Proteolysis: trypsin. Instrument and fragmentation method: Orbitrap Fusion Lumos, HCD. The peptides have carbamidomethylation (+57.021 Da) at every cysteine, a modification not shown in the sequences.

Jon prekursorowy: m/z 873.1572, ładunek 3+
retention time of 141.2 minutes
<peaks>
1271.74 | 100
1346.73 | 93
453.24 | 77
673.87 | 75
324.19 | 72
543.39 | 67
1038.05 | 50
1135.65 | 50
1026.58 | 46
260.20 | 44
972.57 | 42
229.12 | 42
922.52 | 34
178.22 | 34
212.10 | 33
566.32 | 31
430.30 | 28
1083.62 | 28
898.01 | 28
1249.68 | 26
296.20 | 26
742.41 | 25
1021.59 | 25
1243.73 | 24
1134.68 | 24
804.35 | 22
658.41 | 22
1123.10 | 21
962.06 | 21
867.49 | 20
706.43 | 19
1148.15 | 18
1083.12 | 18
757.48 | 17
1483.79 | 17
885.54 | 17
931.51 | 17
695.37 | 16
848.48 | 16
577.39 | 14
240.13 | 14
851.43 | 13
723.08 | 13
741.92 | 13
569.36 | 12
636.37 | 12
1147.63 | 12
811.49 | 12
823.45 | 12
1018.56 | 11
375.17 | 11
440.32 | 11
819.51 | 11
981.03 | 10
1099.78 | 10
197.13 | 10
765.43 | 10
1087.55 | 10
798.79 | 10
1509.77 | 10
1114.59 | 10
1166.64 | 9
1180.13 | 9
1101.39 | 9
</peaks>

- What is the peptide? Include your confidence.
  (pyro)-QLVEIEKVVLHPNYSQVDIGLIK [confident, 99%]

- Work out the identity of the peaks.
  y2	260.20
y4	430.30
y5	543.39
y6	658.41
y7	757.48
y8	885.54
y9	972.57
y11	1249.68
y12	1346.73
y12^2	673.87
y13	1483.79
y15^2	848.48
y16^2	898.01
y17^2	962.06
y18^2	1026.58
y19^2	1083.12
y20^3	765.43
b3	324.19
b4	453.24
b5	566.32
b6	695.37
b7	823.45
b8	922.52
b9	1021.59
b10	1134.68
b11	1271.74
b11^2	636.37
b13^2	741.92
b18^2	1038.05
b20^2	1123.10
b20-NH3^2	1114.59
a2	197.13
a3	296.20
parent-NH3^3	867.49
int PN	212.10
int VE	229.12
int PNY	375.17
int KVVL	440.32
y19^2 13C	1083.62